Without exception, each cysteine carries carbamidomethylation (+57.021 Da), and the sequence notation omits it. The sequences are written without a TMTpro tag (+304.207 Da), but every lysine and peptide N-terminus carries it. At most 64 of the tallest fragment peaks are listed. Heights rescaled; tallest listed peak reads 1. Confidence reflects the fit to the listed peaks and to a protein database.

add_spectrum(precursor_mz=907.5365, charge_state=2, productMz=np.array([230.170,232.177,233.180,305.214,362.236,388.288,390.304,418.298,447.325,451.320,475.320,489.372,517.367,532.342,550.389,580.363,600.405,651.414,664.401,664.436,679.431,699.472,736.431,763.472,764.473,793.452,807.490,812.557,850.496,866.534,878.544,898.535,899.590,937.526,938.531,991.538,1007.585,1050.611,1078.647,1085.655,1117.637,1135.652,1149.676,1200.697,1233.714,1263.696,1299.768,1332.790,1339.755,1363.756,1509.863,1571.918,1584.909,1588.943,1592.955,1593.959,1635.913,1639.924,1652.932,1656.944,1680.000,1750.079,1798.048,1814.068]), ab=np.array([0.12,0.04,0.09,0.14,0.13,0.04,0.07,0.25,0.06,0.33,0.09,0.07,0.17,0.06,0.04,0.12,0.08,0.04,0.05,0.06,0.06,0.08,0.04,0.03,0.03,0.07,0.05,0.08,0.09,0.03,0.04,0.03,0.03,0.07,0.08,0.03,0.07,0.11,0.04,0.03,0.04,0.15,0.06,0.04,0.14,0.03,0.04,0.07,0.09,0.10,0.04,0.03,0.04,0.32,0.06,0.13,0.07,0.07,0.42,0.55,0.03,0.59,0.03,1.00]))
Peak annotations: 451.32 (y1 +K), 580.36 (y2 +E), 679.43 (y3 +V), 807.49 (y4 +Q), 1078.65 (y7 +GLT), 1339.76 (y10 +GFG), 362.24 (b1 +G), 475.32 (b2 +I), 532.34 (b3 +G), 736.43 (b5 +FG), 793.45 (b6 +G), 1007.59 (b8 +LT), 1135.65 (b9 +Q), 1363.76 (b11 +VE), 1117.64 (b9-H2O), 447.33 (a2), 898.54 (precursor-H2O++), 1814.07 (precursor), 305.21 (cleaved tag)
Interpretation: GIGFGGLTQVEK (prob. 99%)
Calculated monoisotopic mass: 1813.0595 Da | Share of listed intensity explained: 37% | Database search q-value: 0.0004 | Source protein: Cysteine and glycine-rich protein 3 (CSRP3, A0A9F2W7M5) | Protein's organism: Python bivittatus

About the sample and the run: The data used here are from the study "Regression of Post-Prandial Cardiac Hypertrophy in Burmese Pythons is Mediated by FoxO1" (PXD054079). The biological source of the sample is Python bivittatus. Sample conditions: material: heart ventricle tissue; mixed: pooled feeding timepoints (TMT multiplex). Cleaved with trypsin. The mass spectrometer used for acquisition was Q Exactive HF-X. Charge deconvolution was applied to those fragments whose charge was readable.